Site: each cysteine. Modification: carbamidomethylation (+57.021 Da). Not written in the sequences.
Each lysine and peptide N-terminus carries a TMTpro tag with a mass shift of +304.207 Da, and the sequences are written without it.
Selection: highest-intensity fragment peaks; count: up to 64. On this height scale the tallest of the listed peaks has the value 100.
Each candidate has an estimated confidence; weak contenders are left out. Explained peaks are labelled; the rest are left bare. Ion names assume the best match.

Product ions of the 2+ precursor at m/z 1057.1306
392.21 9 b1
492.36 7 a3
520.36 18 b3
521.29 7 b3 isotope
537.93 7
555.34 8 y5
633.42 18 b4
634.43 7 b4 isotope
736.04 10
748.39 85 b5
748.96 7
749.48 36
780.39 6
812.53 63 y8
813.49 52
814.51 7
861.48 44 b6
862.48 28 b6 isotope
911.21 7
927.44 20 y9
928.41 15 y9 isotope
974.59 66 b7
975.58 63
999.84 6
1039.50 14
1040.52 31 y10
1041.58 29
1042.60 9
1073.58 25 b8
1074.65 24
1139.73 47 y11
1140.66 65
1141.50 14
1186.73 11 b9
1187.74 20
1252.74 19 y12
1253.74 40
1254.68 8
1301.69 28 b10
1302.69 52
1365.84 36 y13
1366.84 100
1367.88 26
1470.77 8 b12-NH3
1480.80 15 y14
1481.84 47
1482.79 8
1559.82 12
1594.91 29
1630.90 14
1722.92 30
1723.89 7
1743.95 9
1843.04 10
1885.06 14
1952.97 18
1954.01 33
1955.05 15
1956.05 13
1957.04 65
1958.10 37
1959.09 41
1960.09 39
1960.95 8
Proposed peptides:
* SGALDLIVIDSVAALVPR [99%]
PTMs: only the fixed ones
Molecular formula: C89[13C]7H166N22[15N]2O28
Theoretical neutral mass: 2112.2479 Da
Error: -0.6 ppm
Intensity explained: 37%
Source protein: Protein RecA (recA, A0ABY3WGF8)
Location: 135-152
Protein's organism: Streptomyces formicae
Neutral mass: 2112.247 Da
Order not fixed by the main ion series: G2-A3, S11-A13, A14-R18

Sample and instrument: The specimen is from Streptomyces formicae. The sample: material: whole-cell biomass; medium: SFM agar; time: 5 days growth. Proteolysis: trypsin. Tandem mass spectra were obtained on Orbitrap Eclipse by means of CID fragmentation. Low-resolution MS/MS; allow 0.5 m/z on fragment masses.